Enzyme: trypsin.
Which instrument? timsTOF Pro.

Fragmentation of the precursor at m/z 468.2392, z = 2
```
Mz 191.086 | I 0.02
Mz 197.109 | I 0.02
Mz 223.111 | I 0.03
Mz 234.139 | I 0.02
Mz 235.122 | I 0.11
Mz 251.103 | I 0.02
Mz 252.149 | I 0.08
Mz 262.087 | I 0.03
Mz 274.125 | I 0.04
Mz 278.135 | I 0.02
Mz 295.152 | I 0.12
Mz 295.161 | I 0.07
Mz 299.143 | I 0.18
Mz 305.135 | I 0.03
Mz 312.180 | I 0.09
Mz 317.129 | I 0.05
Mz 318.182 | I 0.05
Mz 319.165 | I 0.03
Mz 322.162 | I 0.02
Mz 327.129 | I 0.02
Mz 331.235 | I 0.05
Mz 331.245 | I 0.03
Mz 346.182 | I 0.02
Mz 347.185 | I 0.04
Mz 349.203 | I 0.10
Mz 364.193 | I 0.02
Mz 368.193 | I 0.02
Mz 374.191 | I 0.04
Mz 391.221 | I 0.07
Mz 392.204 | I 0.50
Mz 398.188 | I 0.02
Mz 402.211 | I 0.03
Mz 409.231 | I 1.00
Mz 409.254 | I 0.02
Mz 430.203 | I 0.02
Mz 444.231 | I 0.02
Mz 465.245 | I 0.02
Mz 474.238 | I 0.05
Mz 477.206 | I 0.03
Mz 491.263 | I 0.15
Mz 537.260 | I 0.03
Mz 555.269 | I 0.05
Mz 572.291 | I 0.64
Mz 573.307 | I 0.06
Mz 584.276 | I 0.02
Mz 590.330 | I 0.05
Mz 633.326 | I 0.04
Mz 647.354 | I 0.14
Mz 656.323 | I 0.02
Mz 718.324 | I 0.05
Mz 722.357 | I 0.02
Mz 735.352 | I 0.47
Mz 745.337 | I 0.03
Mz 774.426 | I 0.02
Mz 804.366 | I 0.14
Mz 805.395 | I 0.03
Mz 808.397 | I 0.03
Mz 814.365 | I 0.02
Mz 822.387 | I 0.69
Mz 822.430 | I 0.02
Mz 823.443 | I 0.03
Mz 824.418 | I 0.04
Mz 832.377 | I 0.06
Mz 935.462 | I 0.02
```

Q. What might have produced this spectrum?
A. LSYYPHR
Probability correct: 98%

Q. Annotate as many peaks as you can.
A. 409.23 is y(3) | 822.39 is y(6) | 572.29 is y(4) | 392.20 is y(3)-NH3 | 735.35 is y(5) | 804.37 is y(6)-H2O | 295.15 is y(2)-NH3 | 312.18 is y(2) | 391.22 is y(3)-H2O | 718.32 is y(5)-NH3 | 555.27 is y(4)-NH3 | 364.19 is b(3) | 278.14 is y(4)-NH3 2+ | 346.18 is b(3)-H2O | 251.10 is SY internal

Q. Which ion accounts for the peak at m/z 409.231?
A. m/z 409.231 is due to y(3), that is, the last 3 residues (PHR), charge 1+.

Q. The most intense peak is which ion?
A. The peak at m/z 409.231 is assigned to y(3), which represents the last 3 residues (PHR), charge 1+.

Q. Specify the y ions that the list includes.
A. y2, y3, y4, y5 and y6.